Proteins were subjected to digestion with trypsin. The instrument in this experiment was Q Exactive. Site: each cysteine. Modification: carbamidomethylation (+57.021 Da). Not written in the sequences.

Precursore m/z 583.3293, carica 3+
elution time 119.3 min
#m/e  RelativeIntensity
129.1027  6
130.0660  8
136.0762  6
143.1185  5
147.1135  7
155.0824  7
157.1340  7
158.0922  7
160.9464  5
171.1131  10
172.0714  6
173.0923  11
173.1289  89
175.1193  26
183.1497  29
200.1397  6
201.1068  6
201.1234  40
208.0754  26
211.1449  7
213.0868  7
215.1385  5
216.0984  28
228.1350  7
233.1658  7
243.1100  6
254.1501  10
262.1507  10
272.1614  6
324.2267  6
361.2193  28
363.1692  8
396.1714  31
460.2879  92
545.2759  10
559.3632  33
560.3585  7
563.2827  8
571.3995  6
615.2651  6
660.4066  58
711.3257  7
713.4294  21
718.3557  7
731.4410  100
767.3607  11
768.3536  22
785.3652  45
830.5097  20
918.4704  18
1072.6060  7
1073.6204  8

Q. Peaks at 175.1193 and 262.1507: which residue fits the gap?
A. The distance between the peaks is 87.0314, which fits the residue mass of serine (S), 87.0320.

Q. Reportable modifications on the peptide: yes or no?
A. No, none.

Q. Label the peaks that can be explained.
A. {"175.12": "y1", "262.15": "y2", "361.22": "y3", "460.29": "y4", "660.41": "y6", "731.44": "y7", "830.51": "y8", "1072.61": "y11", "201.12": "b2", "563.28": "b5", "918.47": "b9", "158.09": "y1-NH3", "713.43": "y7-H2O", "545.28": "b5-H2O", "173.13": "a2", "143.12": "int IG-CO", "155.08": "int AT-H2O", "171.11": "int IG", "172.07": "int GN", "173.09": "int AT", "215.14": "int IT", "216.10": "int TN", "243.11": "int GNA", "254.15": "int VAT-H2O", "272.16": "int VAT", "363.17": "int TNF"}

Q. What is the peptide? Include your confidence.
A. {"SITNFIGNAVATVVVSR": 0.99}